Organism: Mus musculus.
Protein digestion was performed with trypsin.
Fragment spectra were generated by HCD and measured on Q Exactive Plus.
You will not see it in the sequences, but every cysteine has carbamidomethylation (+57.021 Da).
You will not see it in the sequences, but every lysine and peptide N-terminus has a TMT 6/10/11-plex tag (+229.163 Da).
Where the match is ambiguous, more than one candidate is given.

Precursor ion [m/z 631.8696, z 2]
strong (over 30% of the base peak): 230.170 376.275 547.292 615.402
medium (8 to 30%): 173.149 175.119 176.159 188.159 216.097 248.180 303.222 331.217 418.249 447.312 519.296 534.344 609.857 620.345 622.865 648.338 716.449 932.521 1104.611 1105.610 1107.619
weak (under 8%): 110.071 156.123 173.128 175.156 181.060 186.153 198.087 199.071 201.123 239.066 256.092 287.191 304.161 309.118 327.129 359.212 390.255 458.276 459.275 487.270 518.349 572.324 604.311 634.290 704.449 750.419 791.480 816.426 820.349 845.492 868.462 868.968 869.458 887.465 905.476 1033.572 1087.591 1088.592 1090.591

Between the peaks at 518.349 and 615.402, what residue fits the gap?
For a gap of 97.053, the match is proline (P), with residue mass 97.053.

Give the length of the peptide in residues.
Residues: 8.

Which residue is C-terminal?
That is lysine (K).

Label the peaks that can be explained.
y1 at 376.275, y2 at 447.312, y3 at 518.349, y4 at 615.402, y5 at 716.449, y6 at 845.492, y7 at 932.521, b1 at 331.217, b2 at 418.249, b3 at 547.292, b4 at 648.338, b6 at 816.426, b7 at 887.465, b7-H2O at 869.458, a1 at 303.222, a2 at 390.255, a3 at 519.296, a4 at 620.345, precursor-H2O^2 at 622.865, tag ion at 230.170

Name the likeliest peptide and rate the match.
{"TSETPAAK": "secure"}

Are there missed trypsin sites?
There are none.

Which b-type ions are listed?
b1, b2, b3, b4, b6 and b7.

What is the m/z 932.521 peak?
At m/z 932.521 the ion is y7, which denotes the last 7 residues (SETPAAK), charge 1+.